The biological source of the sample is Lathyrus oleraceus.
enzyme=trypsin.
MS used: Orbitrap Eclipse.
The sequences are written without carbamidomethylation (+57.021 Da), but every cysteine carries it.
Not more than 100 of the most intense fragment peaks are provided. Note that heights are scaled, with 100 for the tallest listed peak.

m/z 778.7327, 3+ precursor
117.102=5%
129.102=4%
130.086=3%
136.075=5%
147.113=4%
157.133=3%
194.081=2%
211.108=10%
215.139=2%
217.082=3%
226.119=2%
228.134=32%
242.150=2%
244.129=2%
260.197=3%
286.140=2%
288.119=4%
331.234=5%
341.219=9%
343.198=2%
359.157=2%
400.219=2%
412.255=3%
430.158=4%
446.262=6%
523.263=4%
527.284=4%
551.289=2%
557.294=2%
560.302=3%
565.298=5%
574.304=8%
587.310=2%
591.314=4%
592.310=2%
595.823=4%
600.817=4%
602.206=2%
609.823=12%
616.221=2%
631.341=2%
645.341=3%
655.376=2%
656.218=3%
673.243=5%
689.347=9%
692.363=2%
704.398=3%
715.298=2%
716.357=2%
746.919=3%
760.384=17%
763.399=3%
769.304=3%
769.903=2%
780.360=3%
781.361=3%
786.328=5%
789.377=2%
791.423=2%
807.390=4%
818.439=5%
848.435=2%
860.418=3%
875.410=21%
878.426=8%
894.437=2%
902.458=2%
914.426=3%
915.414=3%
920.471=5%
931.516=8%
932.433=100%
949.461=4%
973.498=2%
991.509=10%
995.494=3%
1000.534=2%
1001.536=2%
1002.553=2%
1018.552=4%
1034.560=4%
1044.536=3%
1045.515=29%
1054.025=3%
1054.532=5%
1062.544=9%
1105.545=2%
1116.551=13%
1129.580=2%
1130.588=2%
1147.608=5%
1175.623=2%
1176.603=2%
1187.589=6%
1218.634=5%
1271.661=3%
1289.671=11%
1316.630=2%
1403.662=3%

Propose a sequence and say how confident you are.
VQLADKYLSEAALGDANEDAIK [99%]

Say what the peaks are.
y1	147.113
y2	260.197
y3	331.234
y4	446.262
y6	689.347
y7	760.384
y8	875.410
y9	932.433
y10	1045.515
y10++	523.263
y11	1116.551
y12	1187.589
y13	1316.630
y14	1403.662
y20++	1054.025
b2	228.134
b3	341.219
b4	412.255
b5	527.284
b6	655.376
b7	818.439
b8	931.516
b9	1018.552
b10	1147.608
b10++	574.304
b11	1218.634
b11++	609.823
b12	1289.671
b12++	645.341
y1-H2O	129.102
y1-NH3	130.086
y5-H2O	557.294
y9-H2O	914.426
y9-NH3	915.414
b2-NH3	211.108
b9-NH3	1001.536
b10-H2O	1129.580
b10-H2O++	565.298
b11-H2O++	600.817
b12-H2O	1271.661
SE internal	217.082
QL internal	242.150
DK internal	244.129
LGD internal	286.140
SEA internal	288.119
SEAA internal	359.157
DANE internal	430.158
Y immonium	136.075
y20++ 13C	1054.532